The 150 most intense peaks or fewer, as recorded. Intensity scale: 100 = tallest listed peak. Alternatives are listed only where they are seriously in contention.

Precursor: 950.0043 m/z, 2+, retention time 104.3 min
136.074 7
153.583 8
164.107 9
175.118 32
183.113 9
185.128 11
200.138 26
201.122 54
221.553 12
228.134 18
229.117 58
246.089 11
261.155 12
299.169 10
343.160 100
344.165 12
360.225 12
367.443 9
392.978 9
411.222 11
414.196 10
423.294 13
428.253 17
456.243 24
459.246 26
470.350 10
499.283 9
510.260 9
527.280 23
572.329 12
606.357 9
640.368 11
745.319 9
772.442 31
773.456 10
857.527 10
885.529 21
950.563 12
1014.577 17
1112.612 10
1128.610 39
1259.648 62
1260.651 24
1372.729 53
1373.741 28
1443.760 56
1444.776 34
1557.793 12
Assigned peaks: 175.118 -> y1, 459.246 -> y3, 572.329 -> y4, 772.442 -> y6, 885.529 -> y7, 1014.577 -> y8, 1128.610 -> y9, 1259.648 -> y10, 1372.729 -> y11, 1443.760 -> y12, 229.117 -> b2, 343.160 -> b3, 456.243 -> b4, 527.280 -> b5, 640.368 -> b6, 510.260 -> b5-NH3, 201.122 -> a2, 499.283 -> a5, 185.128 -> int IA, 200.138 -> int LN-CO, 228.134 -> int LN, 246.089 -> int MN, 299.169 -> int NIA, 344.165 -> b3 iso1, 1260.651 -> y10 iso1, 1373.741 -> y11 iso1
Top hit: DLNIALMNELSLIFHR - 99%
Elemental formula: C85H139N23O24S | Calculated monoisotopic mass: 1898.0084 Da | Precursor mass error: -7.6 ppm | Explained intensity: 75% | Bonds covered: 12 of 15 | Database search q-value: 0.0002 | Protein match: UDP-glucose/GDP-mannose dehydrogenase family protein (NITMOv2_3370, A0A0K2GGL3) | Neutral mass: 1897.994 Da | Residues the ladder does not order: D1-L2, S11-L12, F14-H15

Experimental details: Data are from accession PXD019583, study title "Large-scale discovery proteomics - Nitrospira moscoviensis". The sample was sourced from Nitrospira moscoviensis. Recorded for this sample: run type: fraction series; strain: M-1; genome: NZ_CP011801.1; material: cells; medium: NOB mineral salts medium with nitrite; setting: membrane bioreactor, steady state; extract: soluble protein fraction, high pH reversed-phase fractionated; fraction: high pH fraction 2. Proteins were subjected to digestion with trypsin. Note that the instrument was Q Exactive.